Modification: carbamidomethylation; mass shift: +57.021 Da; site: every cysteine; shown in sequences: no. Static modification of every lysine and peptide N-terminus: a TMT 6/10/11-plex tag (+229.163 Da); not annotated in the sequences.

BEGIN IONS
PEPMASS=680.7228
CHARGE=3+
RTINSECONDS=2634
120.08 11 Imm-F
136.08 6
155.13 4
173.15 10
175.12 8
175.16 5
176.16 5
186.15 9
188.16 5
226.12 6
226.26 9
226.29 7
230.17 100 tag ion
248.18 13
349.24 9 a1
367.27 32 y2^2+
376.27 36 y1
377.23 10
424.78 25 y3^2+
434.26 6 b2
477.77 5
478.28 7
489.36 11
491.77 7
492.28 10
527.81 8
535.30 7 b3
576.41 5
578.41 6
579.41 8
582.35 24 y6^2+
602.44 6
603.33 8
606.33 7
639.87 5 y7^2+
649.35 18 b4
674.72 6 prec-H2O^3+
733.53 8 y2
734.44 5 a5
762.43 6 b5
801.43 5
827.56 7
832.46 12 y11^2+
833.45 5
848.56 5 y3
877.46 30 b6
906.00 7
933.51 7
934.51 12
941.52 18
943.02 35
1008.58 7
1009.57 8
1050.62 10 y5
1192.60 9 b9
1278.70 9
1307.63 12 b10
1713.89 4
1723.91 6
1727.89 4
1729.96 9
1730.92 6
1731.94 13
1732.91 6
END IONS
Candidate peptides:
1. FGTNIDLSDDKK (very high, 99%)
Molecular formula: C82[13C]12H153N18[15N]3O28
Theoretical neutral mass: 2039.1508 Da
Intensity explained: 51%
Cleavages seen: 10 of 11
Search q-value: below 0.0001
Source protein: Lysine-specific demethylase 6A (KDM6A, O15550)
Residues: 1084-1095
Species: Homo sapiens
Neutral mass: 2039.147 Da
Stretches of unproven order: S8-D9

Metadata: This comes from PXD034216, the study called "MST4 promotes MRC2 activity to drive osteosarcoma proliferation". Material from Homo sapiens was analysed. Recorded for this sample: strain: SaOS-2; material: osteosarcoma cells; tmt mix: MST4 overexpression and empty vector control, three replicates each. Peptides were produced with trypsin as the protease. Spectra from Orbitrap Fusion, fragmentation method HCD.